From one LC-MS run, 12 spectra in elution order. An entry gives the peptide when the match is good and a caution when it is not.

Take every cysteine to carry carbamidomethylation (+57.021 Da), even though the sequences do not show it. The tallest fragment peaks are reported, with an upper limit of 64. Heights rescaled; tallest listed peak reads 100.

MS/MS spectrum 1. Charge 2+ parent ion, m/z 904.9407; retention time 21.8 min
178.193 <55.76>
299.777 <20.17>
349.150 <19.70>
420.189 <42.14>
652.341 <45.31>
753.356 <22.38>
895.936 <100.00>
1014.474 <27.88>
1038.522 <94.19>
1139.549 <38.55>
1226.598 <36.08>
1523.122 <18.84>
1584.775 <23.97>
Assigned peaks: 652.341 y6, 1038.522 y10, 1139.549 y11 +T, 1226.598 y12 +S, 753.356 b8-H2O, 895.936 parent-H2O^2
Likeliest peptide: QPASAQSTPSTTPHSSPK
How sure: uncertain

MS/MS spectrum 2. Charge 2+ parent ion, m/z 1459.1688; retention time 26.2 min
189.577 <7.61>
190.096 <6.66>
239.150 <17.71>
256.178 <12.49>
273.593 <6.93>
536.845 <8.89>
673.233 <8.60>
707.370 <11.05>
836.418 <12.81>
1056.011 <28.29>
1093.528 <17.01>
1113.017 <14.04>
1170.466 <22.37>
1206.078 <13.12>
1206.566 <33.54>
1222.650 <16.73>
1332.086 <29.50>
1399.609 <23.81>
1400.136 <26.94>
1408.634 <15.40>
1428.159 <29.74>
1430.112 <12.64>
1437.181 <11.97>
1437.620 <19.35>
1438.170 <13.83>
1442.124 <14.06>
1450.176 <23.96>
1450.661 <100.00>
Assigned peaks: 1170.466 y11, 256.178 b2 +VR, 707.370 b6, 836.418 b7 +E, 1093.528 b9 +QE, 1056.011 b17^2, 1113.017 b18^2 +N, 1206.078 b20^2 +GE, 239.150 b2-NH3, 1450.176 parent-H2O^2, 1450.661 parent-NH3^2
Likeliest peptide: VRPPQEEQEREQLQPHENGEGNSET
How sure: probable
Taxon: Homo sapiens

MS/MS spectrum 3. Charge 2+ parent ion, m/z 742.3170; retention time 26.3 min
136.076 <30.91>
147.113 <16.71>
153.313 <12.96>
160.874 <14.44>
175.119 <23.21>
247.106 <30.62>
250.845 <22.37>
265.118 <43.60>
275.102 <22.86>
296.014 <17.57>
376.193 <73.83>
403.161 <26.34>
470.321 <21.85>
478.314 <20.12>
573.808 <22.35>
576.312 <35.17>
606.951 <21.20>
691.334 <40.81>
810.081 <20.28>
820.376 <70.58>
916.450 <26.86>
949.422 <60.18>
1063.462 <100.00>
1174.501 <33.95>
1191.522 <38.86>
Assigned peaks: 175.119 y1 +R, 376.193 y4 +GGS, 576.312 y6 +SL, 691.334 y7 +D, 820.376 y8 +E, 949.422 y9 +E, 1063.462 y10 +N, 1191.522 y11 +Q, 1174.501 y11-NH3, 275.102 b2-H2O, 403.161 b3-H2O, 265.118 a2, 136.076 imm Y
Likeliest peptide: EYQNEEDSLGGSR
How sure: secure
Taxon: Homo sapiens

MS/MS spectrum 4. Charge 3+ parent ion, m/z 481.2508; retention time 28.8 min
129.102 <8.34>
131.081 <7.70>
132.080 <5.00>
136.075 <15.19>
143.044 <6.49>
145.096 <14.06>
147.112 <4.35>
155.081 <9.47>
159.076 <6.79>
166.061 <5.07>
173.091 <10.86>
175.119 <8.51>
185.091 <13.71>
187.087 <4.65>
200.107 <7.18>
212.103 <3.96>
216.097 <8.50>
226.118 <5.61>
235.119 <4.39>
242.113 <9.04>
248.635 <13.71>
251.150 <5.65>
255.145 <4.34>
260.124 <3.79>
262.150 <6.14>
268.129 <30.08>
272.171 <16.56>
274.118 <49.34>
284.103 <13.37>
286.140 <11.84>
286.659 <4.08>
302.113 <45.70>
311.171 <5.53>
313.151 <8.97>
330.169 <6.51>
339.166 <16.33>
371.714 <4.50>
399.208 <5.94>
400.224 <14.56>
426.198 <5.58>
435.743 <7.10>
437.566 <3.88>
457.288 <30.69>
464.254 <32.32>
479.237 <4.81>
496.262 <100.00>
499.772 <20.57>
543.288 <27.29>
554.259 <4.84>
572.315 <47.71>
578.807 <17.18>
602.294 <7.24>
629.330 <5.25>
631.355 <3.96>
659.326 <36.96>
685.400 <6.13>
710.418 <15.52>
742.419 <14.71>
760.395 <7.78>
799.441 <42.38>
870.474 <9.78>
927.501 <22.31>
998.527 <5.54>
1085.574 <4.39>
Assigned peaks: 175.119 y1 +R, 272.171 y2 +P, 457.288 y4 +GK, 572.315 y5 +D, 286.659 y5^2, 685.400 y6 +I, 742.419 y7 +G, 371.714 y7^2, 799.441 y8 +G, 400.224 y8^2, 870.474 y9 +A, 435.743 y9^2, 927.501 y10 +G, 464.254 y10^2, 499.772 y11^2 +A, 1085.574 y12 +S, 543.288 y12^2, 578.807 y13^2 +A, 629.330 y14^2 +T, 185.091 b2 +[+42.0106]-AA, 286.140 b3 +T, 255.145 y2-NH3, 268.129 b3-H2O, 339.166 b4-H2O, 426.198 b5-H2O, 554.259 b7-H2O, 131.081 internal AS-CO, 145.096 internal AT-CO, 155.081 internal AT-H2O, 159.076 internal AS, 173.091 internal AT, 216.097 internal SAG, 242.113 internal TAS-H2O, 260.124 internal TAS
Likeliest peptide: [+42.0106]-AATASAGAGGIDGKPR
How sure: secure
Taxon: Homo sapiens

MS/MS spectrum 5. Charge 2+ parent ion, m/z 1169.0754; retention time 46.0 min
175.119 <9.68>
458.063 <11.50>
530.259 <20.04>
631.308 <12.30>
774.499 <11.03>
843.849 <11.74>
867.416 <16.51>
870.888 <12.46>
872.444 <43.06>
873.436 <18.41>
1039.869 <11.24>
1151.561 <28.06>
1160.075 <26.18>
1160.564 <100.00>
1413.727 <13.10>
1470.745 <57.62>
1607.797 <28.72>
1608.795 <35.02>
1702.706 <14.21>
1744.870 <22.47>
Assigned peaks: 175.119 y1 +R, 530.259 y4 +PEE, 631.308 y5 +T, 872.444 y8 +AAV, 1413.727 y13, 1470.745 y14 +G, 1744.870 y16 +HH, 867.416 b7, 1607.797 b15, 1160.075 parent-H2O^2, 1160.564 parent-NH3^2, 1608.795 b15 isotope
Likeliest peptide: QYTSIHHGVVEVDAAVTPEER
How sure: probable
Taxon: Homo sapiens

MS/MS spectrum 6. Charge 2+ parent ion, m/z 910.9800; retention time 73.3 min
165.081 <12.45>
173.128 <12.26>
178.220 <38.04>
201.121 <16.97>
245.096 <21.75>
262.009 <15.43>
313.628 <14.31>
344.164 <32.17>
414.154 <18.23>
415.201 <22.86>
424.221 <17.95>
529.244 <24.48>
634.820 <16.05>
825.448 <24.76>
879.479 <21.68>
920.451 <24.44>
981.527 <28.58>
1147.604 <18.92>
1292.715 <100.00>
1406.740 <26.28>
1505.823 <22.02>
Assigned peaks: 825.448 y7, 981.527 y9 +GV, 1292.715 y12 +PTL, 1406.740 y13 +N, 1505.823 y14 +V, 415.201 b4, 529.244 b5 +N, 245.096 internal PM[+15.9949], 344.164 internal PM[+15.9949]V
Likeliest peptide: APM[+15.9949]VNPTLGVHEADLLK
How sure: probable
Taxon: Homo sapiens

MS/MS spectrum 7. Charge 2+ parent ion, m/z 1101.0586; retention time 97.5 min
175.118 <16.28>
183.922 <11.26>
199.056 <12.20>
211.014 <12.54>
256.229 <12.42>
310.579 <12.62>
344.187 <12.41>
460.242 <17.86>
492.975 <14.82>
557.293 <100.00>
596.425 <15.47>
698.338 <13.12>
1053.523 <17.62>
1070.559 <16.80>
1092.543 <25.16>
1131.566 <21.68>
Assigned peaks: 460.242 y4, 557.293 y5 +P, 1131.566 y9, 1070.559 b9, 1092.543 parent-NH3^2
Likeliest peptide: QLLEELDKTPWQYPPESK
How sure: uncertain

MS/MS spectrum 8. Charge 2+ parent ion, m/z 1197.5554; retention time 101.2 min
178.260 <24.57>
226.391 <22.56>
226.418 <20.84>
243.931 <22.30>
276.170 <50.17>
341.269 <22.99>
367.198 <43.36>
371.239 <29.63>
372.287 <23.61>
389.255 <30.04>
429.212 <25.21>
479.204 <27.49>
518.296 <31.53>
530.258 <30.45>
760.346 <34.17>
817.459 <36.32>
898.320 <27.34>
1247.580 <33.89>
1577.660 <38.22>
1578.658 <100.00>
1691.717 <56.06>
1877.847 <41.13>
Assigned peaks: 367.198 y3 +GYK, 530.258 y4 +Y, 760.346 y6 +ET, 1577.660 y14, 276.170 b2 +FK, 389.255 b3 +L, 518.296 b4 +E, 817.459 b6 +WL, 371.239 b3-H2O, 429.212 internal LEW
Likeliest peptide: FKLEWLGNCSGLNDETYGYK
How sure: probable
Taxon: Homo sapiens

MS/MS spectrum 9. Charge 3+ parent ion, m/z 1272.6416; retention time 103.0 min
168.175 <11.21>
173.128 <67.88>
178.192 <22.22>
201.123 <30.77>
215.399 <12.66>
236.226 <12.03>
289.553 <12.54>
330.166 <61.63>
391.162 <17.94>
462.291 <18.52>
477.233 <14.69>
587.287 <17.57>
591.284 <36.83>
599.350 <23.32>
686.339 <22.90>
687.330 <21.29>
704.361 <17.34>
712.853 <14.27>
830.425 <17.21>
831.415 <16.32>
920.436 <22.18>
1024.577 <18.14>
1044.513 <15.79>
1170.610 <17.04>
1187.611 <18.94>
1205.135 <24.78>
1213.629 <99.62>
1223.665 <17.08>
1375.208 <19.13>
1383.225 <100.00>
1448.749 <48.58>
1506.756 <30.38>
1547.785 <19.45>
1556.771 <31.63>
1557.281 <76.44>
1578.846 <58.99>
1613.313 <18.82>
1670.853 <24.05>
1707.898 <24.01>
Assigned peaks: 462.291 y4, 599.350 y5 +H, 1024.577 y9, 1578.846 y14, 1707.898 y15 +E, 1213.629 y21^2, 1383.225 y24^2 +PEI, 1448.749 y25^2 +M, 1556.771 y27^2 +TD, 1613.313 y28^2 +L, 201.123 b2 +TV, 330.166 b3 +E, 477.233 b4 +F, 591.284 b5 +N, 704.361 b6 +L, 920.436 b8 +TD, 1205.135 y21-NH3^2, 1547.785 y27-H2O^2, 687.330 b6-NH3, 173.128 a2, 391.162 internal EFN, 1557.281 y27^2 isotope
Likeliest peptide: TVEFNLTDMPEIPENHLKEPLEQSPTNIHTTLK
How sure: probable
Taxon: Homo sapiens

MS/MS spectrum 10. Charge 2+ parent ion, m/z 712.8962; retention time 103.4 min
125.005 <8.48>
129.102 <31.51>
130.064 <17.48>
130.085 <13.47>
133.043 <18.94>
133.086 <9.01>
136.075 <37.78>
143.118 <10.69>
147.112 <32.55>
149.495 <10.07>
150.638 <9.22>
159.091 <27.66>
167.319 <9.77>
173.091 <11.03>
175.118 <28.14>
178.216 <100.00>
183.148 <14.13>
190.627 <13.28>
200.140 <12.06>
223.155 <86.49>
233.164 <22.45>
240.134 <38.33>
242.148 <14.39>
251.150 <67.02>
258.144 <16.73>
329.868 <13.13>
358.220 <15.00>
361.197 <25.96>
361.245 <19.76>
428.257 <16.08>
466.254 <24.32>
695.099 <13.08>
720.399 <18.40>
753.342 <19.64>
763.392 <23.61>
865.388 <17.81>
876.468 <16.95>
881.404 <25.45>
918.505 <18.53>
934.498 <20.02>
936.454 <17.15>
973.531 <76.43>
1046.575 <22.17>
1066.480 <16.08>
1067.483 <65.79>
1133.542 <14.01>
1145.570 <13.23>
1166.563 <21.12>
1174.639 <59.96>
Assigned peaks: 147.112 y1 +K, 361.245 y3 +TL, 1046.575 y9, 1174.639 y10 +Q, 251.150 b2 +HI, 720.399 b6, 129.102 y1-H2O, 130.085 y1-NH3, 361.197 b3-H2O, 223.155 a2, 159.091 imm W
Likeliest peptide: HIQIDLSAWTLK
How sure: probable
Taxon: Homo sapiens

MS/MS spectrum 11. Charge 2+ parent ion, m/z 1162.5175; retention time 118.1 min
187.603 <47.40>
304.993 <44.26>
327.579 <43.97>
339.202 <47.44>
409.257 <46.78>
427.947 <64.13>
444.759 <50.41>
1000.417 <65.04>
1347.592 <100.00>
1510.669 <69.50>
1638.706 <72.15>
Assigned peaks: 1000.417 y7, 1347.592 y10 +SFI, 1510.669 y11 +Y, 1638.706 y12 +Q
Likeliest peptide: TDLDLQQYSFINQMCYER
How sure: uncertain

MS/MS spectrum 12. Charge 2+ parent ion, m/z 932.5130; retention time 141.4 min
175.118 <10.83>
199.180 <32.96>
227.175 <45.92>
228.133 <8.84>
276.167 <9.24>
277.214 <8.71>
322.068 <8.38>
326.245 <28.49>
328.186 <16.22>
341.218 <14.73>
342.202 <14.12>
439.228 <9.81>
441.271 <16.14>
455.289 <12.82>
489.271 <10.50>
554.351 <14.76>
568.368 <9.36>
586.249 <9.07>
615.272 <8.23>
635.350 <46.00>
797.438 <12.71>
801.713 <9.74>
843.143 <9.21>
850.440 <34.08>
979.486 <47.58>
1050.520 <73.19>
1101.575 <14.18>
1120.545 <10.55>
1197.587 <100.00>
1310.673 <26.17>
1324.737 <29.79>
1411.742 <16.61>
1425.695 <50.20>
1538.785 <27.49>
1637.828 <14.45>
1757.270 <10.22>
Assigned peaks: 175.118 y1 +R, 276.167 y2 +T, 439.228 y3 +Y, 635.350 y5 +PV, 850.440 y7 +SQ, 979.486 y8 +E, 1050.520 y9 +A, 1197.587 y10 +F, 1310.673 y11 +L, 1425.695 y12 +D, 1538.785 y13 +L, 1637.828 y14 +V, 227.175 b2 +LL, 326.245 b3 +V, 554.351 b5 +LD, 199.180 a2, 328.186 internal VLD, 342.202 internal LDL, 441.271 internal LVLD, 489.271 internal LDLF
Likeliest peptide: LLVLDLFAESQPVYTR
How sure: secure
Taxon: Homo sapiens

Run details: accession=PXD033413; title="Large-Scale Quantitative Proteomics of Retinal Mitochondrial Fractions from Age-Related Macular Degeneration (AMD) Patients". The origin of the sample is Homo sapiens. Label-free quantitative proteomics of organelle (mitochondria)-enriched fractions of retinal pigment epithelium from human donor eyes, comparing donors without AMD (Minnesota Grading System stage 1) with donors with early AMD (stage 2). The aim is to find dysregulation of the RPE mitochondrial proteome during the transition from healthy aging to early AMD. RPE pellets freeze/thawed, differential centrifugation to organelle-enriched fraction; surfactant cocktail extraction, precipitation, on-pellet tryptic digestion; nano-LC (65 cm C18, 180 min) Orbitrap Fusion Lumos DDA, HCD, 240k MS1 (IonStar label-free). The sample: material: retinal pigment epithelium, organelle-enriched fraction; clinical group: no AMD (Minnesota Grading System stage 1). Proteolysis: trypsin. Instrument for these spectra: Orbitrap Fusion Lumos.